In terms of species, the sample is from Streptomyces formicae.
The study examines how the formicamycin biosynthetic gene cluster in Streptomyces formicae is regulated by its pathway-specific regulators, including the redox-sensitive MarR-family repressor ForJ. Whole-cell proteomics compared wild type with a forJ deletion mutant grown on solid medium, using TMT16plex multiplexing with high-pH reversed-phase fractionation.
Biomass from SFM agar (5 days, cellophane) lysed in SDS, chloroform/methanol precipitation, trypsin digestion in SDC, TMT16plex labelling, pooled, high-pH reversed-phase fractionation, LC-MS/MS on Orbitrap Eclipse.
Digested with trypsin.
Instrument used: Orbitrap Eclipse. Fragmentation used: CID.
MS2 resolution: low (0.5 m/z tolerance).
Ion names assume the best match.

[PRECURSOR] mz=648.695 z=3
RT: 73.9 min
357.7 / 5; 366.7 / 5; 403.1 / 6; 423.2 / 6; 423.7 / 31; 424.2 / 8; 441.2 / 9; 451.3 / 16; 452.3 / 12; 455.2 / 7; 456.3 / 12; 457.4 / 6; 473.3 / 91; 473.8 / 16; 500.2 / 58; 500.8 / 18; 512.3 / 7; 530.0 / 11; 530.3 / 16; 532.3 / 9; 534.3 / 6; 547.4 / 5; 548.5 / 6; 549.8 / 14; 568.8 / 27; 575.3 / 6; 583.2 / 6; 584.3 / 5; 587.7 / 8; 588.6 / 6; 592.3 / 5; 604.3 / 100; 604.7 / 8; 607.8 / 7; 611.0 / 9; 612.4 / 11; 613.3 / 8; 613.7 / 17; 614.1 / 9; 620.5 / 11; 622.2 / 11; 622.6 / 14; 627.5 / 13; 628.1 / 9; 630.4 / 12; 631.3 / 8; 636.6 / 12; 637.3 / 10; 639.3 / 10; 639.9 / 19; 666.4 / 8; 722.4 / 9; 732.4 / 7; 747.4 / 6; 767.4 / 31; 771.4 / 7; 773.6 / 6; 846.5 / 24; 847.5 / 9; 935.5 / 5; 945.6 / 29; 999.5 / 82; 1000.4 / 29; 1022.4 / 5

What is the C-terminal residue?
Arginine, written R.

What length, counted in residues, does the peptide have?
15 residues long.

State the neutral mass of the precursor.
It comes to 1943.063 Da, via (m/z − 1.00728) × 3.

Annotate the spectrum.
mz,ion
403.1,y3
773.6,y6
999.5,y8
500.2,y8²⁺
549.8,y9²⁺
532.3,b3
732.4,b5
846.5,b6
945.6,b7
473.3,b7²⁺
771.4,b12²⁺
847.5,b6 13C
1000.4,y8 13C

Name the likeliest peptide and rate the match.
(+304.21)-GGISLNVPEQEIVER [0.99]

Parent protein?
3'-to-5' exoribonuclease RNase R (KY5_2355c, A0A291Q7A2), residues 210 to 224.

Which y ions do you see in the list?
y3, y6, y8 and y9.

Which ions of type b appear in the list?
b3, b5, b6, b7 and b12.